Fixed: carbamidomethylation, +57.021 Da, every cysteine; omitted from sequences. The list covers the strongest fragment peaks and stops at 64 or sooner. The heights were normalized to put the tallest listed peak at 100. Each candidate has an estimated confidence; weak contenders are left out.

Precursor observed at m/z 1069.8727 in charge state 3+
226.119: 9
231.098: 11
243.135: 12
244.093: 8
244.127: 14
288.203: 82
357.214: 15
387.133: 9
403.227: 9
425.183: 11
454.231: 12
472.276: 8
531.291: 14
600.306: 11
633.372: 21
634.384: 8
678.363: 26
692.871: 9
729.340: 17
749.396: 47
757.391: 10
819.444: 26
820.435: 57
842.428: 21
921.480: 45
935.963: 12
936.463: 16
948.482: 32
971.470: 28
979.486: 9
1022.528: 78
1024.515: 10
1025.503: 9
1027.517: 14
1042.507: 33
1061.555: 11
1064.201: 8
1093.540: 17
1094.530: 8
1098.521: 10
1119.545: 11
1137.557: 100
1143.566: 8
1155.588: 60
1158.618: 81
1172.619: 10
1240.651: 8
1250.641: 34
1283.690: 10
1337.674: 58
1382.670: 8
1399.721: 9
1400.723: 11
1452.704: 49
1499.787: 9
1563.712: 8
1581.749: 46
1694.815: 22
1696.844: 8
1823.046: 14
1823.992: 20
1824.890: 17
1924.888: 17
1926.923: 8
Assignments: b2-H2O at 226.12, internal TE at 231.10, internal EL at 243.14, internal NE at 244.09, b2 at 244.13, y2 at 288.20, b3 at 357.21, y3 at 403.23, b4-NH3 at 454.23, internal LKTE at 472.28, y4 at 531.29, b5 at 600.31, y5 at 678.36, b12++ at 692.87, b6 at 729.34, y6 at 749.40, b13++ at 757.39, y7 at 820.44, b7 at 842.43, y8 at 921.48, b16++ at 935.96, b16++ 13C at 936.46, b8 at 971.47, b17++ at 979.49, y9 at 1022.53, b18-NH3++ at 1027.52, b9 at 1042.51, parent-NH3+++ at 1064.20, b19++ at 1093.54, y10-H2O at 1119.55, y10 at 1137.56, b10 at 1155.59, y11 at 1250.64, b11 at 1283.69, y12 at 1337.67, y13 at 1452.70, y14 at 1581.75, y15 at 1694.82
Proposed sequence: KDLNEELEALKTELEDSLDTTAAFQDLR
Probability correct: 0.99
PTMs: none
Chemical formula: C137H223N35O53
Precursor error: +4.1 ppm
Bonds covered: 24 of 27

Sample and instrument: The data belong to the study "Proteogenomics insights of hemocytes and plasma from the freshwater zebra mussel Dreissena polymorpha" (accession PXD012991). The sample is from Dreissena polymorpha. Enzyme used for proteolysis: trypsin. The peptides were measured on Q Exactive.